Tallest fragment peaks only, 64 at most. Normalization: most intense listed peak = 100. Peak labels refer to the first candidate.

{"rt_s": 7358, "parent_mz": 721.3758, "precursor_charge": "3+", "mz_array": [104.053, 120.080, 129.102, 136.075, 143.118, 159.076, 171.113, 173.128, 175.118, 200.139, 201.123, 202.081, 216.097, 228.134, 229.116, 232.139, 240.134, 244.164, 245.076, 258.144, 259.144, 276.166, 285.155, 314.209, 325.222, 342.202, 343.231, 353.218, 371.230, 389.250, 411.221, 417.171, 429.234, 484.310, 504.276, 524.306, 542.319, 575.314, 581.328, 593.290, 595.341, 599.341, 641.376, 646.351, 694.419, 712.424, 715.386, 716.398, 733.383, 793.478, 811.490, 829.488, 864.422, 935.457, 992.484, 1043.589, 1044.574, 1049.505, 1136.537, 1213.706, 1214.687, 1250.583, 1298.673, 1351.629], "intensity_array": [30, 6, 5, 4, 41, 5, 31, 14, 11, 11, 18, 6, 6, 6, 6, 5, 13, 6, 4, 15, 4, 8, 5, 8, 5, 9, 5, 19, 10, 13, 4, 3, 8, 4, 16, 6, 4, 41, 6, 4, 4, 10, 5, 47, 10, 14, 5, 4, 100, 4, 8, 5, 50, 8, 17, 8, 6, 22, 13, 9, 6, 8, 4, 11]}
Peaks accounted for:
733.383	y7
864.422	y8
646.351	y6
143.118	a2
575.314	y5
171.113	b2
104.053	imm. M
1049.505	y11
353.218	b4-H2O
201.123	int. SI
992.484	y10
504.276	y4
258.144	b3
712.424	b7
173.128	int. SI-CO
1136.537	y12
389.250	y3
240.134	b3-H2O
1351.629	y14
175.118	y1
599.341	b6
371.230	b4
694.419	b7-H2O
342.202	int. ILD
429.234	int. SILD
935.457	y9
276.166	y2
314.209	int. SIL
1250.583	y13
811.490	b8
581.328	b6-H2O
216.097	int. TN
229.116	int. LD
202.081	int. NS
343.231	a4
159.076	int. SA
259.144	y2-NH3
484.310	b5
793.478	b8-H2O
Top candidate: AVSILDLVTNSGGAMSAADITR
ID confidence: 99%
Mods: none; Explained intensity: 83%; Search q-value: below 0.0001

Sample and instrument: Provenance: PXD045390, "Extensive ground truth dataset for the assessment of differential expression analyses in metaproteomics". The proteins had been digested by trypsin. These are HCD spectra acquired on Orbitrap Exploris 480.